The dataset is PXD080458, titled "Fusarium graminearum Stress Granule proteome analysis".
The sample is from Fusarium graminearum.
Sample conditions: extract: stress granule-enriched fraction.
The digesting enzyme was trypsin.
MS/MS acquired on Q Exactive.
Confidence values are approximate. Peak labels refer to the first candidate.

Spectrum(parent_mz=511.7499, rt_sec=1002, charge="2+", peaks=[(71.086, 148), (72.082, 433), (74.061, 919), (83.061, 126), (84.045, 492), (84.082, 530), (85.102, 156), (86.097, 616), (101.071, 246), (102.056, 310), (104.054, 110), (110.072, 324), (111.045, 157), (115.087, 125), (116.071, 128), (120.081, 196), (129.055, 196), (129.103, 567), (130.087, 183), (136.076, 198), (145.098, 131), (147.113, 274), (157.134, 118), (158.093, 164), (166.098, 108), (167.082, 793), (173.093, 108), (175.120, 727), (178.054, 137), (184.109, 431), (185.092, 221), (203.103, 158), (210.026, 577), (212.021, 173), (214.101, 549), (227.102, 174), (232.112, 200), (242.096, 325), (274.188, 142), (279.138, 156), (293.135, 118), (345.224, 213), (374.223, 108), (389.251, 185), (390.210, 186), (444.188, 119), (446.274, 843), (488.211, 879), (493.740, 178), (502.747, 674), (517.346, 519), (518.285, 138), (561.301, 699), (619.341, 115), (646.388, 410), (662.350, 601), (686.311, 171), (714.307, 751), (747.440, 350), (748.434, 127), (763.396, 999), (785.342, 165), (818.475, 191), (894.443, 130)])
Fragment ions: [(175.120, "y_1 +R"), (274.188, "y_2 +V"), (345.224, "y_3 +A"), (446.274, "y_4 +T"), (561.301, "y_5 +D"), (662.350, "y_6 +T"), (763.396, "y_7 +T"), (894.443, "y_8 +M"), (158.093, "y_1-NH3"), (242.096, "b_2-H2O"), (444.188, "b_4-H2O"), (101.071, "a_1"), (232.112, "a_2"), (502.747, "prec-H2O++"), (72.082, "imm V"), (74.061, "imm T"), (84.045, "imm Q-NH3"), (104.054, "imm M")]
Top candidate: QMTTDTAVR [99%]
PTMs: none | Observed mass: 1021.485 Da
Probable co-eluting peptide: DRDTPEATETLRK (3+), giving y_1 147.113, b_4 488.211, y_4 517.346, y_5 646.388, b_6 714.307, y_6 747.440, b_7 785.342, y_7 818.475